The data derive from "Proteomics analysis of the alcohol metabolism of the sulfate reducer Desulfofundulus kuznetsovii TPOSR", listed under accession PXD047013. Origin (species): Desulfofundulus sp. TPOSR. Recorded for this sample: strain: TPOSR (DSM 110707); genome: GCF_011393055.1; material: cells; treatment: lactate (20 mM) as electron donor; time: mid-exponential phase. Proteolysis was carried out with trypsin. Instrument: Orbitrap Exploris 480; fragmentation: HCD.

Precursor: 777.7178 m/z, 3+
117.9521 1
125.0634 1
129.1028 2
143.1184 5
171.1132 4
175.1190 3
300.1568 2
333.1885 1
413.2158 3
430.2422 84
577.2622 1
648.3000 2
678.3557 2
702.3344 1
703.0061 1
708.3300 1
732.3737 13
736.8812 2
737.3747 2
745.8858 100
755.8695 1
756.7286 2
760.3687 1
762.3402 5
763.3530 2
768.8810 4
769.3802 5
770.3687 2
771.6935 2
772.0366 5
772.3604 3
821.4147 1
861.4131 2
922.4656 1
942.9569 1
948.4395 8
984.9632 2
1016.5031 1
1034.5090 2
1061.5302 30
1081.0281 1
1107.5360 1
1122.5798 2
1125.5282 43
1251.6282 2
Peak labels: 143.12 (a2); 171.11 (b2); 175.12 (y1); 300.16 (b3); 333.19 (y3); 577.26 (y5); 648.30 (y6); 762.34 (y7); 772.04 (prec-NH3^3+); 861.41 (y8); 942.96 (y17^2+); 948.44 (y9); 1016.50 (y18^2+); 1061.53 (y10); 1081.03 (y19^2+); 1107.54 (b10)
Best candidate: AVEFAKKEGM(ox)YISVNAEDASR
Estimated probability: 99%
Could also be: none close
Modified residues: oxidation on M10 | Elemental formula: C100H159N27O35S | Precursor error: +4.4 ppm | Explained intensity: 20% | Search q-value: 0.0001 | Stretches of unproven order: A1-V2, A5-M10, E17-D18, A19-S20
Likely also present: M(ox)RESLTIYDPASR (2+), giving 430.24 (y4); 708.33 (y6); 821.41 (y7); 922.47 (y8); 1122.58 (y10); 1125.53 (b9); 1251.63 (y11)